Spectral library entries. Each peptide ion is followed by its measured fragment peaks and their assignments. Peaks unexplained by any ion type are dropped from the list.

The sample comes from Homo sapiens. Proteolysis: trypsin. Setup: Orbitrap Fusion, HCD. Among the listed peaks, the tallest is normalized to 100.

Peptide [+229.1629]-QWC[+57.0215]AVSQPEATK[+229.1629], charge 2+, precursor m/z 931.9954
mz=230.170 int=50 <cleaved tag>
mz=330.233 int=13 <a1>
mz=358.229 int=48 <b1>
mz=376.276 int=23 <y1>
mz=477.323 int=19 <y2>
mz=516.314 int=7 <a2>
mz=544.308 int=19 <b2>
mz=548.361 int=25 <y3>
mz=676.343 int=8 <a3>
mz=704.340 int=22 <b3>
mz=747.382 int=7 <a4>
mz=774.456 int=100 <y5>
mz=775.377 int=37 <b4>
mz=846.450 int=10 <a5>
mz=874.445 int=44 <b5>
mz=885.488 int=8 <y6-NH3>
mz=902.516 int=11 <y6>
mz=922.986 int=6 <prec-H2O(2+)>
mz=923.483 int=28 <prec-NH3(2+)>
mz=943.463 int=5 <b6-H2O>
mz=961.477 int=21 <b6>
mz=989.547 int=43 <y7>
mz=1071.522 int=17 <b7-H2O>
mz=1088.618 int=14 <y8>
mz=1159.653 int=16 <y9>
mz=1315.628 int=7 <b9>
mz=1319.683 int=15 <y10>
mz=1488.725 int=5 <y11-NH3>
mz=1505.761 int=18 <y11>
Certainty: firm, 99%

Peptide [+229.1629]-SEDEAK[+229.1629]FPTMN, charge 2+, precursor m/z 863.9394
mz=230.170 int=29 <cleaved tag>
mz=462.201 int=5 <y4>
mz=559.808 int=16 <b6(2+)>
mz=561.272 int=20 <b3>
mz=633.344 int=24 <b7(2+)>
mz=690.314 int=6 <b4>
mz=732.393 int=15 <b9(2+)>
mz=797.914 int=11 <b10(2+)>
mz=854.936 int=26 <prec-H2O(2+)>
mz=855.429 int=100 <prec-NH3(2+)>
mz=1118.601 int=7 <b6>
mz=1166.610 int=7 <y8>
mz=1265.671 int=6 <b7>
Certainty: firm, 99%

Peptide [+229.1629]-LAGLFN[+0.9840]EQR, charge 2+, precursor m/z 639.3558
mz=120.081 int=9 <immonium F>
mz=158.092 int=5 <y1-NH3>
mz=175.119 int=29 <y1>
mz=230.170 int=46 <cleaved tag>
mz=286.151 int=10 <y2-NH3>
mz=303.177 int=61 <y2>
mz=315.259 int=18 <a1>
mz=343.254 int=27 <b1>
mz=414.209 int=6 <y3-H2O>
mz=414.291 int=20 <b2>
mz=432.220 int=100 <y3>
mz=471.313 int=18 <b3>
mz=529.237 int=6 <y4-H2O>
mz=530.219 int=7 <y4-NH3>
mz=547.247 int=21 <y4>
mz=556.402 int=11 <a4>
mz=584.397 int=38 <b4>
mz=630.352 int=7 <prec-H2O(2+)>
mz=694.316 int=6 <y5>
mz=703.470 int=7 <a5>
mz=731.466 int=31 <b5>
mz=846.493 int=81 <b6>
mz=864.422 int=14 <y7>
mz=935.459 int=35 <y8>
mz=947.543 int=6 <a7>
mz=975.536 int=35 <b7>
mz=1103.593 int=7 <b8>
Certainty: firm, 99%